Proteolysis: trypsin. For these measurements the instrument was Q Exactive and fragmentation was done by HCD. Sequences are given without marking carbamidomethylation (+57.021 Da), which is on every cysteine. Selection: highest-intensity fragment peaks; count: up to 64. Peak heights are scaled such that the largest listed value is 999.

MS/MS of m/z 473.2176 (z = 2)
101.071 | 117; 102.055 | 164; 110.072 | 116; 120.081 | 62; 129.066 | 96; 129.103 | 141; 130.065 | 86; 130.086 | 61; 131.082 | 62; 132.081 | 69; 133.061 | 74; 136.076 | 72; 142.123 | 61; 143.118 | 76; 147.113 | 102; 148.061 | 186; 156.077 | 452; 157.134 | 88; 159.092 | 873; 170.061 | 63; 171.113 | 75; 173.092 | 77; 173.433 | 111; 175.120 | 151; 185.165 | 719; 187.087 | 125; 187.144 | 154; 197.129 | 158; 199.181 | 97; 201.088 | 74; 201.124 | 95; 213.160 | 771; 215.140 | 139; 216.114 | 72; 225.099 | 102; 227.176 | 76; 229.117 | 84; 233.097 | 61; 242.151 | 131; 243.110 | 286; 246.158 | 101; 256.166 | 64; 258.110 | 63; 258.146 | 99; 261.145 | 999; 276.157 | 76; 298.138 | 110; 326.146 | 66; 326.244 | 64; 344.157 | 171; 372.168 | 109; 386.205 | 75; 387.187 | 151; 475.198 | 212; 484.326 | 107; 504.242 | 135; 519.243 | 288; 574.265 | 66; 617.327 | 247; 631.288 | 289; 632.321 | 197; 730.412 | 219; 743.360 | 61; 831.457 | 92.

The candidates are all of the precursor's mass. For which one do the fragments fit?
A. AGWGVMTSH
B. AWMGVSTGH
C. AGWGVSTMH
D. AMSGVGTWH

Choice A (AGWGVMTSH). Tally of matched b and y ions: 8 for A, 1 for B, 6 for C and 2 for D.

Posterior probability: 99%
Fragment ions:
159.092: imm(W)
156.077: y(1)
631.288: y(6)
243.110: y(2)
475.198: y(4)
344.157: y(3)
101.071: a(2)
110.072: imm(H)
372.168: b(4)
225.099: y(2)-18
129.066: b(2)
326.146: y(3)-18
574.265: y(5)